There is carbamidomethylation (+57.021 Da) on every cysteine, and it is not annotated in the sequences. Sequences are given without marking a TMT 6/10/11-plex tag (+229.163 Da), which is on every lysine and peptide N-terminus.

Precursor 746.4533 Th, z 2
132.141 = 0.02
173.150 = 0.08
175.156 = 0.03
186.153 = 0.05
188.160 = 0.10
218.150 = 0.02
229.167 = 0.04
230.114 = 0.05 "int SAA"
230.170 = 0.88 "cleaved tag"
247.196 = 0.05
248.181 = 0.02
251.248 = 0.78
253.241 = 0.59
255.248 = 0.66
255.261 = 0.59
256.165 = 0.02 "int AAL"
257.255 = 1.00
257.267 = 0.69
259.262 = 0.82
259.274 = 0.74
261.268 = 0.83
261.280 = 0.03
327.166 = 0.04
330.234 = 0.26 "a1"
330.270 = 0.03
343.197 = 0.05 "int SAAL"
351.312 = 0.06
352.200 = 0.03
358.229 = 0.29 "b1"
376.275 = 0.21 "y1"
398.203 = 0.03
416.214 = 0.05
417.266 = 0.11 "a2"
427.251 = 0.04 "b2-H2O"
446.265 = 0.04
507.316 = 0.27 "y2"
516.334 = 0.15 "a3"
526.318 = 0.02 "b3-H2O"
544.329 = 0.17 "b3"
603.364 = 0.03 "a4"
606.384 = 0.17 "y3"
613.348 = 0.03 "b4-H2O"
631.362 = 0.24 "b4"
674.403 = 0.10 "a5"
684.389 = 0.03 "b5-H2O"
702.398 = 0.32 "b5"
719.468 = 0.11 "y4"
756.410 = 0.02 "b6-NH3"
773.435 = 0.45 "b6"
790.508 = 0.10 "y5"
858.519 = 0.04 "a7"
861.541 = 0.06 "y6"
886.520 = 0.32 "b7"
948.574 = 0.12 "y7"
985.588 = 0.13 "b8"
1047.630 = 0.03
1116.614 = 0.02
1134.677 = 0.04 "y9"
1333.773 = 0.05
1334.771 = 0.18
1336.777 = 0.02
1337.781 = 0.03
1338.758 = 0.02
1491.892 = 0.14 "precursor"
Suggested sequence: QSVSAALVMK 0.99
Elemental formula: C60[13C]8H120N14[15N]2O18S | Theoretical neutral mass: 1490.8896 Da | Stretches of unproven order: S2-V3

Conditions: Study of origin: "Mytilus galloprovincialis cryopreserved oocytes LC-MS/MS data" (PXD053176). The sample was obtained from Mytilus galloprovincialis. Sample details: material: oocytes; multiplexed conditions: seawater control, DMSO 1.5 M, ethylene glycol 1.5 M, each cryoprotectant with flash freezing or monitored slow freezing; fraction: 6. The protease used was trypsin. Measured on LTQ Orbitrap Elite.